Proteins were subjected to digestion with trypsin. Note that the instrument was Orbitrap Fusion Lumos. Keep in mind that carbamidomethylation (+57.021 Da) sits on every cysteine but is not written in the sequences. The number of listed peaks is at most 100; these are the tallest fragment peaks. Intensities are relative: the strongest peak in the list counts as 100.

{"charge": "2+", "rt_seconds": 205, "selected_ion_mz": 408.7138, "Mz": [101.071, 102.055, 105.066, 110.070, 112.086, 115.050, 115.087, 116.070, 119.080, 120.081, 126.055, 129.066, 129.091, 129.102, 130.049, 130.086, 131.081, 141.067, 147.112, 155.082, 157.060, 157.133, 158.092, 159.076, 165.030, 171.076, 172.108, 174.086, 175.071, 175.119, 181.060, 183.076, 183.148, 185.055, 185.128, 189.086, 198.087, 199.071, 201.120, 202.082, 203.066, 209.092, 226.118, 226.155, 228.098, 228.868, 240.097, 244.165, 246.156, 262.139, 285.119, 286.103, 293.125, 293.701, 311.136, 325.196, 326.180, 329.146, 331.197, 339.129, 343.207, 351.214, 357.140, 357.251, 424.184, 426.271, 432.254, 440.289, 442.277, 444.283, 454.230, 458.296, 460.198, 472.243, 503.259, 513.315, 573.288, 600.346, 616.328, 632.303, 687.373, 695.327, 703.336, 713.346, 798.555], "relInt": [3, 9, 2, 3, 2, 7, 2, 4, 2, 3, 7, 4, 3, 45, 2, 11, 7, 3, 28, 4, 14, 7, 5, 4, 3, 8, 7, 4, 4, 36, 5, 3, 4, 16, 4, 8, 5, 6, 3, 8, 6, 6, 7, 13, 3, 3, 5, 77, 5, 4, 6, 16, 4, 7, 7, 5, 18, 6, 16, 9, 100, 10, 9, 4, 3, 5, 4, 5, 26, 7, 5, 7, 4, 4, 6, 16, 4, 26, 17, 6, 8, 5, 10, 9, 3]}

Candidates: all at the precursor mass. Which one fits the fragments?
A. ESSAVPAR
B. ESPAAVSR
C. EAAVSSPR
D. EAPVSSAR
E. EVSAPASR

Answer: A, ESSAVPAR.

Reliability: 99%
Matched peaks:
mz,ion
175.119,y1
246.156,y2
343.207,y3
442.277,y4
513.315,y5
600.346,y6
687.373,y7
158.092,y1-NH3
325.196,y3-H2O
326.180,y3-NH3
199.071,b2-H2O
286.103,b3-H2O
357.140,b4-H2O
102.055,a1
189.086,a2
112.086,immonium R-NH3